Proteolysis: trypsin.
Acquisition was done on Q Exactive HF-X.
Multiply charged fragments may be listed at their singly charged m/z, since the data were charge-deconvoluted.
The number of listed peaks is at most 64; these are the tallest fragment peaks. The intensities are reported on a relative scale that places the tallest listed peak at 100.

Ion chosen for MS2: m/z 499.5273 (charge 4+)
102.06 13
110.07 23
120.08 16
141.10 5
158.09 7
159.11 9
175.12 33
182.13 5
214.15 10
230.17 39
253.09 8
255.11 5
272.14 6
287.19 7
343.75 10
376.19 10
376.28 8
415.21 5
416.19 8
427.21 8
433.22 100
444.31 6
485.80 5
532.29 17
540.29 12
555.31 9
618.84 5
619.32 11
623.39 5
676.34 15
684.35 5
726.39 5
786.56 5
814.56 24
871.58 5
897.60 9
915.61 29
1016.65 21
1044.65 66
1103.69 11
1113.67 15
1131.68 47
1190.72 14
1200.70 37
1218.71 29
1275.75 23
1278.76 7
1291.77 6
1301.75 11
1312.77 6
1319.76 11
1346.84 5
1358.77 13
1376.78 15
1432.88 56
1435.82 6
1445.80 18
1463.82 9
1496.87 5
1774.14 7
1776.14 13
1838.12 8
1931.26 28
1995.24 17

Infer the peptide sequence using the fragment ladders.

For precursor m/z 499.5273 and charge 4+: neutral mass 1994.080 Da.

The y series goes from the C-terminus, and its starting value is water plus a proton (19.018):
y1 175.12: +156.10 = R
y3 376.19: +201.07 = tentatively N + S, order unknown
y4 433.22: +57.03 = G
y5 532.29: +99.07 = V
y6 619.32: +87.03 = S
y7 676.34: +57.02 = G
Intact peptide (MH+) less the final y ion: 1318.75 = a gap of unknown composition

Series: b; read from: N-terminus; start: a proton (1.007):
b(n) 814.56: +813.55 = a gap of unknown composition
b(n) 915.61: +101.05 = T
b(n) 1044.65: +129.04 = E
b(n) 1131.68: +87.03 = S
b(n) 1218.71: +87.03 = S
b(n) 1319.76: +101.05 = T
b(n) 1376.78: +57.02 = G
b(n) 1463.82: +87.04 = S

So far the sequence reads {813.55}TESSTGSVG{201.07}R, with masses in place of the unread parts.

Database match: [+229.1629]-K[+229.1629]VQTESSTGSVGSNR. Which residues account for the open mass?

813.55 = [+229.1629]-K[+229.1629]VQ (calculated 813.548)
201.07 = SN (calculated 201.075)
Peptide mass: 1994.080 Da (calculated).

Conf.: 99%
Peak assignments: 175.12 = y1 | 376.19 = y3 | 433.22 = y4 | 532.29 = y5 | 619.32 = y6 | 676.34 = y7 | 343.75 = b2++ | 814.56 = b3 | 915.61 = b4 | 1044.65 = b5 | 1131.68 = b6 | 1218.71 = b7 | 1319.76 = b8 | 1376.78 = b9 | 1463.82 = b10 | 158.09 = y1-NH3 | 272.14 = y2-NH3 | 415.21 = y4-H2O | 416.19 = y4-NH3 | 897.60 = b4-H2O | 1113.67 = b6-H2O | 1200.70 = b7-H2O | 1301.75 = b8-H2O | 1358.77 = b9-H2O | 1445.80 = b10-H2O | 786.56 = a3 | 1016.65 = a5 | 1103.69 = a6 | 1190.72 = a7 | 1291.77 = a8 | 1435.82 = a10 | 102.06 = imm(E) | 230.17 = whole tag